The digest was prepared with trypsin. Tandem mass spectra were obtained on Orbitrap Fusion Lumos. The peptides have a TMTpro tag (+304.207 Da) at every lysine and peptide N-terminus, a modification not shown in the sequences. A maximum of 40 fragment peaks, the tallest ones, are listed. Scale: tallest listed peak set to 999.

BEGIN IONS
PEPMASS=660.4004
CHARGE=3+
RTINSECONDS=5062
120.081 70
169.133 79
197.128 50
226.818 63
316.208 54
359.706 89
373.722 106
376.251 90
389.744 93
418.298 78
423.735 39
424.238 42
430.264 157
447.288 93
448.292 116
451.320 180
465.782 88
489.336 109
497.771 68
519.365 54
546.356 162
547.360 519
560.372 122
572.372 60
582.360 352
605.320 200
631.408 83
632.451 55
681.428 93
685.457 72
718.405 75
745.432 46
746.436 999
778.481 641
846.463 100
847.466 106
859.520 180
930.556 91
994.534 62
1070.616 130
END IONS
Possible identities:
1. IAAADIAGTLPVMK: secure, 99%
PTMs: only the fixed ones | Chemical formula: C77[13C]14H157N17[15N]4O24S | Precursor error: +0.6 ppm | Matched intensity: 56% | Bond coverage: 11 of 13 | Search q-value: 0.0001 | Precursor neutral mass: 1978.179 Da
Matched peaks:
- 169.133: int. PV-CO
- 197.128: int. PV
- 389.744: y4++
- 418.298: b1
- 451.320: y1
- 489.336: b2
- 560.372: b3
- 582.360: y2
- 631.408: b4
- 681.428: y3
- 746.436: b5
- 778.481: y4
- 859.520: b6
- 930.556: b7
- 1070.616: b9-H2O